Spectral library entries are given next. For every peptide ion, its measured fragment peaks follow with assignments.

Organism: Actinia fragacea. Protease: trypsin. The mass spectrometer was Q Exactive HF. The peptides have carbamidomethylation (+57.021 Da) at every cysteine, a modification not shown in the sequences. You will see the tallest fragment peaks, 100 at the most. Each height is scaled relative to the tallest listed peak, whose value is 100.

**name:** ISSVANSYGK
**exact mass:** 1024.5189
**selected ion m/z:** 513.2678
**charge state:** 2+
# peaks
101.071 3
102.055 2
110.071 11
115.086 4
120.080 3
125.107 3
128.106 3
129.066 2
129.102 14 = y1-H2O
130.086 4 = y1-NH3
136.075 7 = immonium Y
141.102 14
143.081 7
147.076 3 = internal SS-CO
147.112 10 = y1
155.117 6
156.076 2
157.096 2
159.112 23
169.096 9
171.113 2 = internal VA
173.128 68 = a2
175.071 4 = internal SS
175.118 3
183.112 16 = b2-H2O
186.086 3 = internal AN
186.123 7 = y2-H2O
187.107 12 = y2-NH3
201.112 3
201.122 48 = b2
202.082 3 = internal NS
204.133 23 = y2
210.123 2
212.138 2
214.118 4
223.107 2
226.117 2
235.118 2
240.133 6 = internal SVA-H2O
252.133 9
255.107 4 = internal ANS-H2O
256.128 8 = internal SSV-H2O
258.144 4 = internal SVA
270.143 29 = b3-H2O
273.118 4 = internal ANS
274.138 4 = internal SSV
285.155 3 = internal VAN
288.154 4 = b3
308.123 2 = internal SYG
327.164 2
341.217 4
345.175 6 = internal SSVA
359.227 3
365.143 2 = internal NSY
367.195 27 = y3
369.212 3 = b4-H2O
372.186 3 = internal SVAN
391.158 2
401.181 2
404.200 4 = y8-H2O 2+
418.169 2
419.192 2
423.196 2
424.180 2
436.219 2 = y4-H2O
441.207 4
442.189 2
454.227 28 = y4
459.217 4
486.266 3
490.227 2
506.223 3
510.227 2
511.214 2
528.237 2
546.249 2
551.242 5 = y5-NH3
568.269 35 = y5
577.258 2
604.267 4
622.279 6 = y6-NH3
639.306 91 = y6
674.267 2
691.298 2
720.367 2 = y7-H2O
729.409 2
738.373 25 = y7
780.395 2
800.447 2
807.393 5 = y8-H2O
808.377 5 = y8-NH3
825.405 96 = y8
859.391 2
876.421 6
876.506 2
877.409 4
894.425 9 = y9-H2O
912.437 100 = y9
922.419 4
968.533 2
//
Estimated probability: 99%

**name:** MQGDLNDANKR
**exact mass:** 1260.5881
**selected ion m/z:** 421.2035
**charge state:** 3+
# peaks
101.071 9 = immonium Q
102.055 17
104.053 100 = immonium M
110.071 17
112.087 4 = immonium R-NH3
115.086 3
117.037 3
120.080 3
127.050 6
129.102 27
130.049 3
130.086 5
136.075 11
141.065 3
141.102 5
145.060 5 = internal GD-CO
147.112 8
149.074 30
155.081 3
158.092 3 = y1-NH3
169.060 4
169.096 4
173.055 4 = internal GD
175.118 31 = y1
183.076 3
183.112 20
185.164 3
186.087 4 = internal QG
186.123 4
201.122 25 = internal DL-CO
207.113 3
210.487 5
211.107 8
213.086 4
226.117 4
228.133 6 = internal LN
229.117 6 = internal DL
243.079 9 = b2-NH3
244.649 6 = y4 2+
251.102 6
254.160 3
258.155 4
260.105 10 = b2
272.171 5
278.483 5
283.102 5
284.087 8
286.138 3 = internal GDL
301.113 7 = internal QGD
302.163 3 = y5 2+
303.213 8 = y2
340.148 3
343.158 5 = internal DLN
350.671 3 = y6-NH3 2+
359.184 17 = y6 2+
368.694 25
369.176 6
371.518 8
383.204 4
396.186 3
400.229 5 = y3-NH3
400.261 3
407.212 6 = y7-NH3 2+
415.725 21 = y7 2+
417.220 36
417.254 16 = y3
432.153 5 = b4
454.251 3
473.238 8 = y8 2+
488.291 38 = y4
493.238 4 = y9-NH3 2+
493.734 7
499.332 3
501.749 25 = y9 2+
511.184 7
513.246 4
525.732 3
548.261 5
556.772 20 = y10-H2O 2+
557.267 32 = y10-NH3 2+
558.321 7
562.270 6
585.307 6 = y5-H2O
586.292 5 = y5-NH3
603.318 40 = y5
610.255 4
626.239 3
639.327 9
683.308 4
700.334 26 = y6-NH3
717.359 50 = y6
728.328 5
736.380 20
738.461 3
739.293 4
739.457 4
813.420 3 = y7-NH3
830.443 10 = y7
945.470 4 = y8
1002.489 4 = y9
//
Estimated probability: 99%